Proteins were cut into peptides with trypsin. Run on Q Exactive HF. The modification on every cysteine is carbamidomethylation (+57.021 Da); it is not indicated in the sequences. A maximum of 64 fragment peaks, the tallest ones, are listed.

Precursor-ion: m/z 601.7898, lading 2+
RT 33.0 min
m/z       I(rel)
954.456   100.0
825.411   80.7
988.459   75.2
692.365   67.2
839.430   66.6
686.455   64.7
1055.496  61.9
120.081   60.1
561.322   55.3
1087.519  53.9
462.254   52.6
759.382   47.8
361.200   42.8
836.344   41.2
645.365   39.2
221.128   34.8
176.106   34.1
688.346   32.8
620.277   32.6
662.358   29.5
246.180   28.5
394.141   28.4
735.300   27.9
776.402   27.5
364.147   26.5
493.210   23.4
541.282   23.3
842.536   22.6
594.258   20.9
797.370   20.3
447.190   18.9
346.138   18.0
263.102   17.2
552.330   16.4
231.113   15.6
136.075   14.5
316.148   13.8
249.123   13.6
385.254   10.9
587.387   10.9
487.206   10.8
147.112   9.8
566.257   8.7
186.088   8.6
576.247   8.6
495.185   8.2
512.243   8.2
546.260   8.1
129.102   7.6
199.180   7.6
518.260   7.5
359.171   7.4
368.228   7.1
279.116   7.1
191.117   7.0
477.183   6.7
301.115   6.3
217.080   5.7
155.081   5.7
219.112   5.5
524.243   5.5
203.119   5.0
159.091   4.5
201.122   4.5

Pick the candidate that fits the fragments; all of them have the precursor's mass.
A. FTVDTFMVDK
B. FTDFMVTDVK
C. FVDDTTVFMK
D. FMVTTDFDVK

B
b and y ions with a match: 4 for A, 10 for B, 2 for C and 5 for D.

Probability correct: 0.99
Peak assignments: 147.112 y1, 246.180 y2, 462.254 y4, 561.322 y5, 692.365 y6, 839.430 y7, 954.456 y8, 1055.496 y9, 249.123 b2, 364.147 b3, 129.102 y1-H2O, 231.113 b2-H2O, 346.138 b3-H2O, 493.210 b4-H2O, 221.128 a2, 316.148 int VTD, 394.141 int DFM, 447.190 int MVTD, 120.081 imm(F)